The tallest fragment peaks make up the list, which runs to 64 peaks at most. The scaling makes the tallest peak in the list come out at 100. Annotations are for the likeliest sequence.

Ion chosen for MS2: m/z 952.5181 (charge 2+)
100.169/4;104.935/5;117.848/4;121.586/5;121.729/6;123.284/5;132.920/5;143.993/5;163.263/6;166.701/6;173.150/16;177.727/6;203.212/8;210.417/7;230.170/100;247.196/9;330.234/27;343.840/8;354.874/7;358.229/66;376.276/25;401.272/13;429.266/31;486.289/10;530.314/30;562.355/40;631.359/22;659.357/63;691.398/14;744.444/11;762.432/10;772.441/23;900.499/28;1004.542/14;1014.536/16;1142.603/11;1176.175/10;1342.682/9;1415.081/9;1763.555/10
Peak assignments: tag ion 230.170, b1 358.229, b4 659.357, y2 562.355, b2 429.266, b3 530.314, b6 900.499, a1 330.234, y1 376.276, b5 772.441, a4 631.359, b7 1014.536, y3 691.398, y6 1004.542, a2 401.272, b8 1142.603, a5 744.444, y4 762.432, b10 1342.682
Candidate: [+229.1629]-QATELQNQAEWK[+229.1629]
How sure: confident
Alternative assignments: none
Modified residues: a TMT 6/10/11-plex tag on the N-terminus and a TMT 6/10/11-plex tag on K12; Molecular formula: C78[13C]8H136N20[15N]2O26; Calculated monoisotopic mass: 1903.0205 Da; Cleavages seen: 11 of 11; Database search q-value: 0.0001; Measured neutral mass: 1903.022 Da; Order not fixed by the main ion series: none

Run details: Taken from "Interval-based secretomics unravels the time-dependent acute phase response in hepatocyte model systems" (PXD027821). Derived from Homo sapiens. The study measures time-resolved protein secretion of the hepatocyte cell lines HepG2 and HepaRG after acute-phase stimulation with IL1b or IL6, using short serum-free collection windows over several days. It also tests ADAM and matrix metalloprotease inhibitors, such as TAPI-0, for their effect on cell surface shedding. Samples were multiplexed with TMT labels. Sample details: material: secretome (cell culture supernatant). Proteins were proteolysed with trypsin. Instrument: Q Exactive.